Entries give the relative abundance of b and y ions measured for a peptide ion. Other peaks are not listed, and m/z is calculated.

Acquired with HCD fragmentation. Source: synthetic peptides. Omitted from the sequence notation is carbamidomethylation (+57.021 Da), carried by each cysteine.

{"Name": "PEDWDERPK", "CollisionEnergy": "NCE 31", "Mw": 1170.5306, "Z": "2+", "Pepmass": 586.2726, "masses": [147.113, 342.130, 244.166, 945.442, 227.103, 529.309, 1074.485, 644.336, 830.416, 473.225, 400.267, 643.236, 537.746, 415.711, 513.220], "heights": [1.00, 0.67, 0.57, 0.55, 0.53, 0.47, 0.31, 0.20, 0.14, 0.11, 0.10, 0.06, 0.06, 0.04, 0.02], "ion": ["y1", "b3", "y2", "y7", "b2", "y4", "y8", "y5", "y6", "y7^2", "y3", "b5", "y8^2", "y6^2", "b8^2"]}

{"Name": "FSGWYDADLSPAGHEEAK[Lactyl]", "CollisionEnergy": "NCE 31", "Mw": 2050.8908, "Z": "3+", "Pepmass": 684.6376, "masses": [910.427, 997.458, 407.190, 455.717, 706.320, 235.108, 813.374, 499.233, 1225.570, 952.919, 742.337, 648.807, 548.256, 787.852, 110.071, 1110.543, 419.214, 292.129, 613.288, 1411.634, 909.402, 478.208, 1296.607, 827.336, 641.272, 942.363, 817.350, 1055.447, 1574.697, 555.775, 1142.479], "heights": [1.00, 0.71, 0.59, 0.48, 0.30, 0.29, 0.29, 0.22, 0.19, 0.18, 0.17, 0.16, 0.15, 0.14, 0.14, 0.14, 0.13, 0.10, 0.09, 0.08, 0.07, 0.06, 0.05, 0.04, 0.03, 0.03, 0.03, 0.02, 0.02, 0.01, 0.01], "ion": ["y8", "y9", "y7^2", "y8^2", "y13^2", "b2", "y7", "y9^2", "y11", "y17^2", "y6", "y12^2", "y4", "y14^2", "y1^2", "y10", "y3", "b3", "y11^2", "y13", "y16^2", "b4", "y12", "b7", "b5", "b8", "b15^2", "b9", "y14", "y10^2", "b10"]}

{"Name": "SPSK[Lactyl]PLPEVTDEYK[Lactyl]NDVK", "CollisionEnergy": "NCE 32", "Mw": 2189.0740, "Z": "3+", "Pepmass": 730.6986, "masses": [682.377, 908.472, 838.430, 147.113, 1183.548, 675.367, 475.251, 472.240, 246.181, 1082.500, 967.473, 1007.541, 338.187, 185.092, 419.719, 569.293, 504.274, 361.208, 390.219, 554.798, 779.430, 1352.658, 272.124, 1282.616, 915.444, 754.859, 341.692, 592.278, 1108.589, 238.129, 1411.659, 454.740, 236.624, 1223.615, 1515.721, 758.364], "heights": [1.00, 0.81, 0.79, 0.73, 0.59, 0.58, 0.58, 0.55, 0.50, 0.47, 0.38, 0.22, 0.17, 0.16, 0.15, 0.14, 0.13, 0.13, 0.10, 0.08, 0.08, 0.08, 0.07, 0.05, 0.05, 0.04, 0.04, 0.04, 0.03, 0.03, 0.03, 0.03, 0.02, 0.01, 0.01, 0.01], "ion": ["b6", "b8", "y6", "y1", "y9", "y5", "y4", "b4", "y2", "y8", "y7", "b9", "y5^2", "b2", "y6^2", "b5", "b9^2", "y3", "b7^2", "b10^2", "b7", "b12", "b3", "y10", "b15^2", "y12^2", "b6^2", "y9^2", "b10", "y4^2", "y11", "b8^2", "b4^2", "b11", "b13", "b13^2"]}

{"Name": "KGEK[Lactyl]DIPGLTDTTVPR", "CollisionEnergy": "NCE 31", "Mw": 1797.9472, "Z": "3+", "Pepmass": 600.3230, "masses": [175.119, 688.362, 573.336, 743.393, 789.410, 897.468, 272.172, 472.288, 630.309, 1010.552, 371.240, 528.788, 315.166, 1056.568, 959.516, 505.779, 1226.626, 449.237, 556.303, 315.658, 287.171, 395.209, 258.145, 186.124, 902.494, 840.446, 372.200], "heights": [1.00, 0.91, 0.88, 0.87, 0.81, 0.78, 0.61, 0.51, 0.44, 0.32, 0.27, 0.25, 0.17, 0.13, 0.11, 0.06, 0.05, 0.05, 0.05, 0.05, 0.04, 0.04, 0.04, 0.03, 0.03, 0.02, 0.01], "ion": ["y1", "y6", "y5", "b6", "y7", "b8", "y2", "y4", "b5", "b9", "y3", "y10^2", "b3", "y10", "y9", "b9^2", "b11", "b8^2", "b10^2", "b5^2", "y5^2", "y7^2", "b4^2", "b2", "y8", "b7", "b6^2"]}

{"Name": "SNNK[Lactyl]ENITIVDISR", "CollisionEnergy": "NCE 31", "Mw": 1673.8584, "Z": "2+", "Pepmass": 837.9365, "masses": [175.119, 803.462, 490.262, 262.151, 589.330, 375.235, 1159.632, 202.082, 1030.589, 516.241, 702.414, 916.546, 645.284, 872.411, 1473.791], "heights": [1.00, 0.77, 0.77, 0.68, 0.65, 0.64, 0.61, 0.59, 0.47, 0.40, 0.29, 0.17, 0.10, 0.06, 0.01], "ion": ["y1", "y7", "y4", "y2", "y5", "y3", "y10", "b2", "y9", "b4", "y6", "y8", "b5", "b7", "y12"]}

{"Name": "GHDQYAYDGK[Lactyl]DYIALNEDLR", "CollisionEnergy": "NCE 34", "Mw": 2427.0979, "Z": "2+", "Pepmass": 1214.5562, "masses": [288.203, 195.088, 1478.749, 1106.584, 830.437, 1827.876, 1593.776, 646.315, 1756.839, 175.119, 1221.611, 759.400, 943.521, 403.230, 1990.939, 1421.727, 532.273, 1598.676, 950.364, 835.360, 1669.713, 1485.592, 1322.528, 1207.501, 914.442], "heights": [1.00, 0.86, 0.58, 0.51, 0.45, 0.26, 0.25, 0.24, 0.23, 0.23, 0.22, 0.21, 0.14, 0.10, 0.10, 0.06, 0.05, 0.04, 0.04, 0.03, 0.03, 0.03, 0.03, 0.02, 0.01], "ion": ["y2", "b2", "y12", "y9", "y7", "y15", "y13", "y5", "y14", "y1", "y10", "y6", "y8", "y3", "y16", "y11", "y4", "b13", "b8", "b14^2", "b14", "b12", "b11", "b10", "y15^2"]}

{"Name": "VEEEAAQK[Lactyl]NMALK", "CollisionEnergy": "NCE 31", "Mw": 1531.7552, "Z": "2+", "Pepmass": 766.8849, "masses": [229.118, 975.529, 1046.566, 147.113, 776.433, 576.317, 358.161, 904.492, 1304.651, 1175.609, 260.197, 487.203, 558.241, 462.274, 331.234, 629.278, 957.452, 588.308, 452.750, 536.251, 652.829, 1202.536, 1071.495, 1273.573, 523.787], "heights": [1.00, 0.65, 0.53, 0.51, 0.46, 0.46, 0.29, 0.26, 0.25, 0.25, 0.19, 0.14, 0.13, 0.12, 0.11, 0.10, 0.10, 0.07, 0.05, 0.02, 0.01, 0.01, 0.01, 0.01, 0.01], "ion": ["b2", "y8", "y9", "y1", "y6", "y5", "b3", "y7", "y11", "y10", "y2", "b4", "b5", "y4", "y3", "b6", "b8", "y10^2", "y7^2", "b9^2", "y11^2", "b10", "b9", "b11", "y9^2"]}